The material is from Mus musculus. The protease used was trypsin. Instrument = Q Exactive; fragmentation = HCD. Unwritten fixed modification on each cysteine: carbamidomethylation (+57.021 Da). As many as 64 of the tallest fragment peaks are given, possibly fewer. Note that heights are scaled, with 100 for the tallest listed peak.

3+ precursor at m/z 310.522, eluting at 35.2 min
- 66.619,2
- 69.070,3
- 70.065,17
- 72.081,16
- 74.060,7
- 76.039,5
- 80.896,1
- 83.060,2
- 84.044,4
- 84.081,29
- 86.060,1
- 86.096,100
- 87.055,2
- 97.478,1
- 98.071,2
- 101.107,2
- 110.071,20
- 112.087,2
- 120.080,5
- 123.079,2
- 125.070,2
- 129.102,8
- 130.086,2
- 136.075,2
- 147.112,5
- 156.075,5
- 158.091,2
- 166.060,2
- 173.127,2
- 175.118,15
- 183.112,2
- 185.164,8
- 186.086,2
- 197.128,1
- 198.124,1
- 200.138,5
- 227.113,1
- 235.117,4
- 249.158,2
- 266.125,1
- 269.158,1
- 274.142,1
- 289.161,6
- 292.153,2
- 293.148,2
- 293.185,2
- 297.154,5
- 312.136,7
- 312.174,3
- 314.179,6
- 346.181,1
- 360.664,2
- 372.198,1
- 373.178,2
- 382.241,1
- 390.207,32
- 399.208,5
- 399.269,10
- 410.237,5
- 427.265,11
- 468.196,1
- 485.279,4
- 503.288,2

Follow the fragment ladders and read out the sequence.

With m/z 310.522 and charge 3+, the precursor has a neutral mass of 928.544 Da.

Reading the y ions from the C-terminus, with water plus a proton (19.018) as the start:
y1 175.118: +156.100 = R
y2 289.161: +114.043 = N
y3 390.207: +101.046 = T
y4 503.288: +113.081 = L/I
From the last y ion up to MH+: 426.26 = a gap, not read here

The b ions, taken from the N-terminus, build up from a proton (1.007):
b2 200.138: +199.131 = a gap that fits A + K (order open)
b3 314.179: +114.041 = N
b4 427.265: +113.086 = L/I

From these steps alone: (199.131 Da)NLLTNR. Each L may be isoleucine.

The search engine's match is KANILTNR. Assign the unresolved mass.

The gap of 199.131 is KA, calculated 199.132.
The whole peptide comes to 928.545 Da, against 928.544 measured.

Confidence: confident
Assignments:
74.06  immonium T
84.08  immonium K-NH3
86.10  immonium L/I
87.06  immonium N
101.11  a1
112.09  immonium R-NH3
158.09  y1-NH3
175.12  y1
183.11  b2-NH3
186.09  internal AN
200.14  b2
289.16  y2
297.15  b3-NH3
314.18  b3
372.20  y3-H2O
373.18  y3-NH3
390.21  y3
399.27  a4
410.24  b4-NH3
427.27  b4
485.28  y4-H2O
503.29  y4